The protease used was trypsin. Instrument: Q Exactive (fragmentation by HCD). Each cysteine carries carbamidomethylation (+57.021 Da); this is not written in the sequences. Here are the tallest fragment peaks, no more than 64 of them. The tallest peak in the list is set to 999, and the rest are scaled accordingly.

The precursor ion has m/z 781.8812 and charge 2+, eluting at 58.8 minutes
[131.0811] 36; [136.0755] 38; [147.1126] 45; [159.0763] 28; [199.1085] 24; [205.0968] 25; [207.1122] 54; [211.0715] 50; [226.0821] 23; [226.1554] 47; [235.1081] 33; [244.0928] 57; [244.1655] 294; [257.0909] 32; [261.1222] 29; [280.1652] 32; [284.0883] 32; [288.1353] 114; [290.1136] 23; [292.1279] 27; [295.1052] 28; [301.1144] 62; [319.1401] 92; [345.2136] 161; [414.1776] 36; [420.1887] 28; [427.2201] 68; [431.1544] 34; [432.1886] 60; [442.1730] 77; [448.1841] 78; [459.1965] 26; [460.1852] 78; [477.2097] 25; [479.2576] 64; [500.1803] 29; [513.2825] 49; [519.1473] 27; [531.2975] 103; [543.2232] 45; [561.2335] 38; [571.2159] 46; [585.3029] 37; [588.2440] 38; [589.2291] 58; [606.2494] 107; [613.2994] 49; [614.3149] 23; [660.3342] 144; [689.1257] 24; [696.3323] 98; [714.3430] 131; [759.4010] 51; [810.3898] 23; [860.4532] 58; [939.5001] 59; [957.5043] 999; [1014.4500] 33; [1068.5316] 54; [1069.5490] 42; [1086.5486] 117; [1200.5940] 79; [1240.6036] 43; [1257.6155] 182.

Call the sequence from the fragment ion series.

The precursor's neutral mass is 1561.748 Da, given m/z 781.8812 and charge 2+.

y series, C-terminal end first, starting from the mass of water plus a proton (19.018):
y1 147.1126: +128.0948 = K
y2 244.1655: +97.0529 = P
y3 345.2136: +101.0481 = T
y4 531.2975: +186.0839 = W
y5 660.3342: +129.0367 = E
y6 759.4010: +99.0668 = V
y7 860.4532: +101.0522 = T
y8 957.5043: +97.0511 = P
y9 1086.5486: +129.0443 = E
y10 1200.5940: +114.0454 = N
y11 1257.6155: +57.0215 = G
End of the y ladder to MH+: 305.14 = a gap of unknown composition

b ladder (N-terminus first), start = proton (1.007):
b2 159.0763: +158.0690 = maybe A + S, or G + T; order not shown
b ion 477.2097: +318.1334 = a gap of unknown composition
b ion 606.2494: +129.0397 = E

Joining the ladders at b 159.0763 and y 1257.6155: 147.07 = F

Reading, N- to C-terminus: (158.0690 Da)FGNEPTVEWTPK (unresolved stretches are given as masses).

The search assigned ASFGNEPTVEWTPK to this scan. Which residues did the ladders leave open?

The gap of 158.0690 is AS, calculated 158.069.
Its calculated mass is 1561.741 Da, and the precursor gives 1561.748.

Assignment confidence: very high
Fragment assignments:
957.5043 → y8
244.1655 → y2
1257.6155 → y11
345.2136 → y3
660.3342 → y5
714.3430 → internal PTVEWT
1086.5486 → y9
288.1353 → b3-H2O
606.2494 → b6
531.2975 → y4
319.1401 → internal FGN
1200.5940 → y10
460.1852 → b5-NH3
448.1841 → internal FGNE
427.2201 → internal EPTV
479.2576 → y8 2+
301.1144 → internal GNE
939.5001 → y8-H2O
589.2291 → b6-NH3
860.4532 → y7
244.0928 → internal NE
1068.5316 → y9-H2O
207.1122 → internal SF-CO
759.4010 → y6
613.2994 → internal PTVEW
513.2825 → y4-H2O
226.1554 → y2-H2O
147.1126 → y1
1240.6036 → y11-NH3
588.2440 → b6-H2O
131.0811 → a2
235.1081 → internal SF
1014.4500 → b10-H2O
159.0763 → b2
292.1279 → internal SFG
459.1965 → b5-H2O
205.0968 → internal FG
477.2097 → b5
199.1085 → internal PT
226.0821 → internal NE-H2O